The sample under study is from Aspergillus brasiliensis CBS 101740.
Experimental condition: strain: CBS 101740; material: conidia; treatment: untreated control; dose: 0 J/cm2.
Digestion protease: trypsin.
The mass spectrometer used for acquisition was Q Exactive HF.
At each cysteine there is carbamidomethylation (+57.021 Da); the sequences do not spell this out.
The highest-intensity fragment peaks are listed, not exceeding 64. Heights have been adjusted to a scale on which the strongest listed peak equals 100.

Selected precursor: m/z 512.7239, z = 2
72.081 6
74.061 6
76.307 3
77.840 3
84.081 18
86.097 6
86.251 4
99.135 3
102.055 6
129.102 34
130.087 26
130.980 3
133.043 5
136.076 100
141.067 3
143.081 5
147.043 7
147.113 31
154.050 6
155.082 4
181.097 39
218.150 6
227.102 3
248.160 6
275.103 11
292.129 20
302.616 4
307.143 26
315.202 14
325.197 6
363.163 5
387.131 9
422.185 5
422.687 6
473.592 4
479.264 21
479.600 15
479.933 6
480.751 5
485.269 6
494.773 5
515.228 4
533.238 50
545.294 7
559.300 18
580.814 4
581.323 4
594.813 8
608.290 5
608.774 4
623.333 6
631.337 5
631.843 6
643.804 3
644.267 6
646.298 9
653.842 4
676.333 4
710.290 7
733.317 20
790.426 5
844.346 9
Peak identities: y1 +K 147.113; y2 +C 307.143; y4 +PE 533.238; y6 +AE 733.317; b2 +YQ 292.129; b3 +A 363.163; y1-H2O 129.102; y1-NH3 130.087; y4-H2O 515.228; y5-H2O 644.267; y7-NH3 844.346; y7-H2O²⁺ 422.185; b2-NH3 275.103; EP internal 227.102; PEC internal 387.131; imm. K-NH3 84.081; imm. E 102.055; imm. C(cam) 133.043; imm. Y 136.076
Proposed peptide: YQAEPECK
Assignment confidence: 0.99
Mass error: +0.1 ppm
Matched intensity: 56%
Cleavages seen: 5 of 7
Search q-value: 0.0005
Taxon: Aspergillus brasiliensis
Precursor neutral mass: 1023.433 Da
Stretches of unproven order: Y1-Q2, P5-E6